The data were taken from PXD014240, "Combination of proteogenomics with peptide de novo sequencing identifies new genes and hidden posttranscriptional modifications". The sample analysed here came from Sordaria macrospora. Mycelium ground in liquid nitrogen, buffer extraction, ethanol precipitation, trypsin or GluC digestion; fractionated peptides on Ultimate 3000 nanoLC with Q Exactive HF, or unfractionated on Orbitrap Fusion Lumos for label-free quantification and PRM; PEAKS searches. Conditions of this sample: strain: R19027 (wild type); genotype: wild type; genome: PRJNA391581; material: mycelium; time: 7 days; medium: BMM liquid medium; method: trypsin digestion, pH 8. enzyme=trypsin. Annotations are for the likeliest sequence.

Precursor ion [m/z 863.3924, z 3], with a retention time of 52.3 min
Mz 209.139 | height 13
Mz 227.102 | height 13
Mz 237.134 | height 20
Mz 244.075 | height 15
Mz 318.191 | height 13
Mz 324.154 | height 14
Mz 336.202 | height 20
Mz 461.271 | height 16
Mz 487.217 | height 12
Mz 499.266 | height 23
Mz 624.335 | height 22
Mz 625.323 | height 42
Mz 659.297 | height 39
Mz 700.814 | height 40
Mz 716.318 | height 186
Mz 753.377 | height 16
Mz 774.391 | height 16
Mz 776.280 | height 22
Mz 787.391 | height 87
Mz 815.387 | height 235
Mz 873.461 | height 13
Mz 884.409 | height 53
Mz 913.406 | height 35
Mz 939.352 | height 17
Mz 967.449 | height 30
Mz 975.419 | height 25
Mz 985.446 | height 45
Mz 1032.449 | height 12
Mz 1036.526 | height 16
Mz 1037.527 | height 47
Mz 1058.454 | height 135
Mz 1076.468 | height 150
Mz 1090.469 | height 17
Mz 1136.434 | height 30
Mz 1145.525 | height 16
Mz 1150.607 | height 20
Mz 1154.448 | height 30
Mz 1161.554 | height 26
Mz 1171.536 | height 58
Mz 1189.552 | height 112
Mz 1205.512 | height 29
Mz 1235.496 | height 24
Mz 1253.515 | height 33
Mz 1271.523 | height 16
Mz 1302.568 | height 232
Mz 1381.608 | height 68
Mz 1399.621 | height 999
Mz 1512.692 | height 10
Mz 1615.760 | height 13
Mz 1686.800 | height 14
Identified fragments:
| m/z | ion |
|---|---|
| 461.27 | y5 |
| 624.34 | y6 +Y |
| 753.38 | y7 +E |
| 913.41 | y8 +C[Carbamidomethyl] |
| 1205.51 | y10 +EY |
| 1302.57 | y11 +P |
| 1399.62 | y12 +P |
| 237.13 | b2 +HV |
| 336.20 | b3 +V |
| 499.27 | b4 +Y |
| 659.30 | b5 +C[Carbamidomethyl] |
| 716.32 | b6 +G |
| 815.39 | b7 +V |
| 975.42 | b8 +C[Carbamidomethyl] |
| 1076.47 | b9 +T |
| 1189.55 | b10 +L |
| 1512.69 | b13 +PPE |
| 1381.61 | y12-H2O |
| 318.19 | b3-H2O |
| 1058.45 | b9-H2O |
| 1171.54 | b10-H2O |
| 209.14 | a2 |
| 787.39 | a7 |
| 1161.55 | a10 |
| 227.10 | internal PE |
| 324.15 | internal PPE |
| 487.22 | internal PPEY |
Putative IDs:
- HVVYC[Carbamidomethyl]GVC[Carbamidomethyl]TLPPEYC[Carbamidomethyl]EYGGTVK (99%)
Monoisotopic mass: 2587.1546 Da; Share of listed intensity explained: 82%; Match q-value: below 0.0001